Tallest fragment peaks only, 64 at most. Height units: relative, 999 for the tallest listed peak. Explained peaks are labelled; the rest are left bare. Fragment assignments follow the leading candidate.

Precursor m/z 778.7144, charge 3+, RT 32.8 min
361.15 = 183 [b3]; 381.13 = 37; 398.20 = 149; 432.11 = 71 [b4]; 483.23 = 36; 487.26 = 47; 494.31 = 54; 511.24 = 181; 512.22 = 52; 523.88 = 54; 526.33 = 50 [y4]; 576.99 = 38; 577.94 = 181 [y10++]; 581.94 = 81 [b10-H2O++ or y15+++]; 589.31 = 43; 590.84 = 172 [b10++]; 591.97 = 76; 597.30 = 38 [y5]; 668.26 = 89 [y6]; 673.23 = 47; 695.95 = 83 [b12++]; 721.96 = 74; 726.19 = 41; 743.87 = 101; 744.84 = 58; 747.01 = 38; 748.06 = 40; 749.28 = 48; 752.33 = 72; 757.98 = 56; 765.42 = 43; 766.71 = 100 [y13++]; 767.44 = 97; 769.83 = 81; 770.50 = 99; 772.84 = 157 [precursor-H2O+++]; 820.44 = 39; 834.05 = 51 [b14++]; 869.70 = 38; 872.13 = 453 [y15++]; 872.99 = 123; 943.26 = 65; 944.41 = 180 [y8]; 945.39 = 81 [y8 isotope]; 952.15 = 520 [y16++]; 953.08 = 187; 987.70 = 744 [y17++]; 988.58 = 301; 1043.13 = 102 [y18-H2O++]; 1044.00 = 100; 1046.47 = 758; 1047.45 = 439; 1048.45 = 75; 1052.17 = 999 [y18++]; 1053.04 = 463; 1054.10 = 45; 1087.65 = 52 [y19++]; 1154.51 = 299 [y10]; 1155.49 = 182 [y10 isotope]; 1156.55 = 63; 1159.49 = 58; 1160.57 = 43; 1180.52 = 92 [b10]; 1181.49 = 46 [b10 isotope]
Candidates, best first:
1) C[+57.0215]AEAC[+57.0215]PIHLQPLYLAAYSEK 0.99
Modifications: carbamidomethylation on C1 and carbamidomethylation on C5
Chemical formula: C104H160N26O31S2
Monoisotopic mass: 2333.1184 Da
Explained intensity: 53%
Backbone bonds with an ion: 11 of 19
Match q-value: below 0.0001
Residues the ladder does not order: P6-I7, H8-Q10, P11-L12, Y13-L14, Y17-K20

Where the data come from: The sample analysed here came from Eubacterium limosum. Recorded for this sample: strain: ATCC 8486; genome: CP019962.1; material: cells; treatment: gamma-butyrobetaine as growth substrate; dose: 50 mM; medium: defined anaerobic low salt medium. The proteins had been digested by trypsin. The experiment used Orbitrap Fusion as its mass spectrometer. MS2 resolution: low (0.5 m/z tolerance).